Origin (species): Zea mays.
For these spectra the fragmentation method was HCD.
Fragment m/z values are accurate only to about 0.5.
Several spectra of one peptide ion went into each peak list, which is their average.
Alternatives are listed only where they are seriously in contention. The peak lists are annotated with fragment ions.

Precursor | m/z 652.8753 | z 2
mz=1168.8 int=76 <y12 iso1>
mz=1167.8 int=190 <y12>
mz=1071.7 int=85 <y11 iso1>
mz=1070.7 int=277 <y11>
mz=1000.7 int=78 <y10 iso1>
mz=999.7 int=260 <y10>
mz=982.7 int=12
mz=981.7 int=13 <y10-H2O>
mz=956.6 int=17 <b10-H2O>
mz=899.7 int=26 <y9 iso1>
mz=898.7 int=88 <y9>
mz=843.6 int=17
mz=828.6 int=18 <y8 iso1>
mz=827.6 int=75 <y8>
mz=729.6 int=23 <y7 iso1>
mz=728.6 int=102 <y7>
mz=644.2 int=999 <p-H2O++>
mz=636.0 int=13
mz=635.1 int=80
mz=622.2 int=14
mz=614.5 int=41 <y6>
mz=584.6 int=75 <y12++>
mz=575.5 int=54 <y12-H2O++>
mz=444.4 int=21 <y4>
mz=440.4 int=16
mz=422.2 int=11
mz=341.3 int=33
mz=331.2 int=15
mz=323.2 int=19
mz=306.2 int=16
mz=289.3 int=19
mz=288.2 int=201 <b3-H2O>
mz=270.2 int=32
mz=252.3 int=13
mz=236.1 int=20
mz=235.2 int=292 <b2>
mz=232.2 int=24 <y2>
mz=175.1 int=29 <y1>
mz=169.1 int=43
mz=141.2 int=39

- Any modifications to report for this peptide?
  Modifications to report: none.

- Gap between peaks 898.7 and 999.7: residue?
  Gap of 101.0 observed, consistent with residue mass 101.0 for threonine (T).

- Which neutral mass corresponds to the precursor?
  1303.736 Da. Working: subtract the proton mass 1.00728 from the m/z, then multiply by 2.

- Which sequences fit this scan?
  HPATAVNGLLVGR
Est. probability: 0.99

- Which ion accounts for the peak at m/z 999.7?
  m/z 999.7 is y10: the last 10 residues (TAVNGLLVGR), charge 1+.

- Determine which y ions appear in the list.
  y1, y2, y4, y6, y7, y8, y9, y10, y11 and y12.